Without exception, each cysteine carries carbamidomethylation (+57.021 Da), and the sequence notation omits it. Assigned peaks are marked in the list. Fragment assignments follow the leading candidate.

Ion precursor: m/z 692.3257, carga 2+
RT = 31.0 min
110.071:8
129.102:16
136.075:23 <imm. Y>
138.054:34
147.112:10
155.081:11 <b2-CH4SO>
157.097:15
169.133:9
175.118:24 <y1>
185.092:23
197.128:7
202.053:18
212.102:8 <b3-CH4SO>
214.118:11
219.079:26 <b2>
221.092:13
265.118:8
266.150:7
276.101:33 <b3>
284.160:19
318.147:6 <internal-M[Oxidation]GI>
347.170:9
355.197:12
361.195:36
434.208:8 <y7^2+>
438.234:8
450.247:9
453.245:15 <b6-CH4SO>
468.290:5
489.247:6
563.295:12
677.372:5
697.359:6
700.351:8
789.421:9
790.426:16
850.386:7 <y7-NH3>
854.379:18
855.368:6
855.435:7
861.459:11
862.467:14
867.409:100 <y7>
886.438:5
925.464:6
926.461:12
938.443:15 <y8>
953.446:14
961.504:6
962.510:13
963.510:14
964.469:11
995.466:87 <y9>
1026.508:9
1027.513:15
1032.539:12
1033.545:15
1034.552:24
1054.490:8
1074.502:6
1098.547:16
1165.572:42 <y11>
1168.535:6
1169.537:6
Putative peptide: AM[Oxidation]GIGAPNGNFYR - firm, 99%
Mass error: -2.4 ppm | Precursor neutral mass: 1382.637 Da
Probable second peptide in the scan: VNNTVNTYDWR/2 at m/z 691.33, with b2 214.12, y2 361.20, y6 854.38, y7 953.45, y8 1054.49, y9 1168.54

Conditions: Sample from Prevotella intermedia ATCC 25611 = DSM 20706. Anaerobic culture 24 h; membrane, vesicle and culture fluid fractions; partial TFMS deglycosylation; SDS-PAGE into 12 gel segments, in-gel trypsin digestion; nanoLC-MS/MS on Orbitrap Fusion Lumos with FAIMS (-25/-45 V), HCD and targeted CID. Recorded for this sample: strain: ATCC 25611; medium: brain-heart infusion and tryptic soy broth with hemin, vitamin K and cysteine; time: 24 h growth. The enzyme used for digestion was trypsin. Note that the instrument was Orbitrap Fusion Lumos.